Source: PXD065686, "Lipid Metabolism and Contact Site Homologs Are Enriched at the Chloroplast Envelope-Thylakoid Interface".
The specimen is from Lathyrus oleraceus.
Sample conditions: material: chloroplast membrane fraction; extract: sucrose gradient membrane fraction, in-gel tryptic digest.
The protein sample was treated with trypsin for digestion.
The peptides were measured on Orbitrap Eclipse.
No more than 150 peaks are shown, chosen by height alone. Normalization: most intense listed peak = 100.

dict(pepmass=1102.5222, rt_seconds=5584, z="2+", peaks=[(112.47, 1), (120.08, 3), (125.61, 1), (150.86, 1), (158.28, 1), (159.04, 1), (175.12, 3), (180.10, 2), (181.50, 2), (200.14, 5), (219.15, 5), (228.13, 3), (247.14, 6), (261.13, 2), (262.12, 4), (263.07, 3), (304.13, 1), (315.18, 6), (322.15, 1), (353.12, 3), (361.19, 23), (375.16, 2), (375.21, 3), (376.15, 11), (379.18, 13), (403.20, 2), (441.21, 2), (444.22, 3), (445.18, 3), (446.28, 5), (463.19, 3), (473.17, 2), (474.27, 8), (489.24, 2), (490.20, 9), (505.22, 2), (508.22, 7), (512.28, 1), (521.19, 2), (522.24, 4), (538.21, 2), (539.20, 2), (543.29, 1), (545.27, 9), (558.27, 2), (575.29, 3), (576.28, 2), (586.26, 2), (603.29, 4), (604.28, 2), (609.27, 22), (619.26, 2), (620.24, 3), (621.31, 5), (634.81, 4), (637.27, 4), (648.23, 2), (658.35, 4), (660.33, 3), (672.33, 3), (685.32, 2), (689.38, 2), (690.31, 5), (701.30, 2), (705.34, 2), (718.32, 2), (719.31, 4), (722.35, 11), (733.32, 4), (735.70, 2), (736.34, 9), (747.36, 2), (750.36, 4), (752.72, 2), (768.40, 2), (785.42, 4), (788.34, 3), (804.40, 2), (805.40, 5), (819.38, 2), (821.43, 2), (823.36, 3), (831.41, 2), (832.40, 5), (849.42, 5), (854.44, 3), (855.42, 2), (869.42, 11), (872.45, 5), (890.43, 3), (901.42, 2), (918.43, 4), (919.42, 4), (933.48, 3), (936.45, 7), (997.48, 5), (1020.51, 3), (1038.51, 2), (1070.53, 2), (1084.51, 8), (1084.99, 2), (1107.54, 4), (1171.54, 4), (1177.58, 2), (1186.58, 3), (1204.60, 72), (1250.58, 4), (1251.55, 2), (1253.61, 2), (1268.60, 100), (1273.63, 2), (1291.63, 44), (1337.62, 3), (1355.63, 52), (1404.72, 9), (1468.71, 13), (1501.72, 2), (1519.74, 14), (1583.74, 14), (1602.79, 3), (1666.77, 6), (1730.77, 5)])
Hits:
* VFNLM(+15.99)DLSPSSQFITEGM(+15.99)R (0.99)
PTMs: oxidation on M5 and oxidation on M18
Monoisotopic mass: 2203.0289 Da
Intensity explained: 82%
Backbone bonds with an ion: 17 of 18
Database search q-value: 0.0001
Protein match: ABC transporter B member 26 (KIW84_023056, A0A9D4YHW5)
Location: 474-492
Matched peaks: y1 = 175.12; y2 = 322.15; y3 = 379.18; y4 = 508.22; y5 = 609.27; y6 = 722.35; y7 = 869.42; y8 = 997.48; y9 = 1084.51; y10 = 1171.54; y11 = 1268.60; y11^2+ = 634.81; y12 = 1355.63; y13 = 1468.71; y14 = 1583.74; y15 = 1730.77; b2 = 247.14; b3 = 361.19; b4 = 474.27; b5 = 621.31; b6 = 736.34; b7 = 849.42; b8 = 936.45; y3-CH4SO = 315.18; y4-CH4SO = 444.22; y5-CH4SO = 545.27; y6-CH4SO = 658.35; y8-CH4SO = 933.48; y9-CH4SO = 1020.51; y10-CH4SO = 1107.54; y11-CH4SO = 1204.60; y11-H2O = 1250.58; y12-CH4SO = 1291.63; y12-H2O = 1337.62; y13-CH4SO = 1404.72; y14-CH4SO = 1519.74; b5-NH3 = 604.28; b6-H2O = 718.32; b6-NH3 = 719.31; b7-CH4SO = 785.42; b7-H2O = 831.41; b7-NH3 = 832.40; b8-CH4SO = 872.45; b8-H2O = 918.43; b8-NH3 = 919.42; a2 = 219.15; a4 = 446.28; a7 = 821.43; parent-CH4SO^2+ = 1070.53; internal-NL-CO = 200.14; internal-NL = 228.13; internal-LM(+15.99) = 261.13; internal-FN = 262.12; internal-M(+15.99)D = 263.07; internal-FNL = 375.21; internal-LM(+15.99)D = 376.15; internal-M(+15.99)DLS = 463.19; internal-LM(+15.99)DL = 489.24; internal-NLM(+15.99)D = 490.20; internal-FNLM(+15.99) = 522.24; imm. F = 120.08